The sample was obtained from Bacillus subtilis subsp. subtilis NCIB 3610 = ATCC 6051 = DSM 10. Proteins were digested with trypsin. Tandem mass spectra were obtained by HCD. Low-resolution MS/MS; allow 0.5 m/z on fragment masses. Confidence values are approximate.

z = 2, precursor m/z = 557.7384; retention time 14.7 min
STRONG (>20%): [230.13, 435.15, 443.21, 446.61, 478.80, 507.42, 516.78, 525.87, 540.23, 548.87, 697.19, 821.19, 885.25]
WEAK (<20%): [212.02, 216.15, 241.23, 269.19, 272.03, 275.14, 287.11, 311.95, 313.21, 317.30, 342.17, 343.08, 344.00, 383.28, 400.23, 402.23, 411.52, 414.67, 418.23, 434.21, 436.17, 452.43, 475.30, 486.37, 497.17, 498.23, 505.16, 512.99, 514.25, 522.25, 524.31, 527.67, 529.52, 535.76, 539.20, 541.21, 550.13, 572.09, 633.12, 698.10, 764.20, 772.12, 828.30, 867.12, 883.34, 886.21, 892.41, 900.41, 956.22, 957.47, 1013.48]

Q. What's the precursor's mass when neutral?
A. Neutral mass: 1113.462 Da; formula: (m/z − 1.00728) × 2.

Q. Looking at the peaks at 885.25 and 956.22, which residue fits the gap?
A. The residue mass of alanine (A) is 71.04, which matches the gap of 70.97.

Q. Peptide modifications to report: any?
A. Yes, list oxidation on M6 and carbamidomethylation on C8.

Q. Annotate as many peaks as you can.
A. y2+ +KK 275.14, y3+ +C[Carbamidomethyl] 435.15, y4+ +D 550.13, y5+ +M[Oxidation] 697.19, y6+ +M 828.30, y6++ 414.67, y7+ +G 885.25, y7++ 443.21, y8+ +A 956.22, y8++ 478.80, y9+ +G 1013.48, y9++ 507.42, b3+ +TGA 230.13, b4+ +G 287.11, b3-H2O+ 212.02, b4-H2O+ 269.19, prec-H2O++ 548.87, y3+ isotope 436.17, y5+ isotope 698.10, y7+ isotope 886.21

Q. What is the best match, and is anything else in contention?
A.
1) TGAGMM[Oxidation]DC[Carbamidomethyl]KK - 95%

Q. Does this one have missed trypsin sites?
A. 1, located after K9.

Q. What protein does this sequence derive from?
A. Elongation factor Ts (tsf, P80700), residues 15 to 24.

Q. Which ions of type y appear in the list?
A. y2, y3, y4, y5, y6, y7, y8 and y9.

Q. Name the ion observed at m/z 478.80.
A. What appears at m/z 478.80 is y8++, namely the last 8 residues (AGMMDCKK), charge 2+.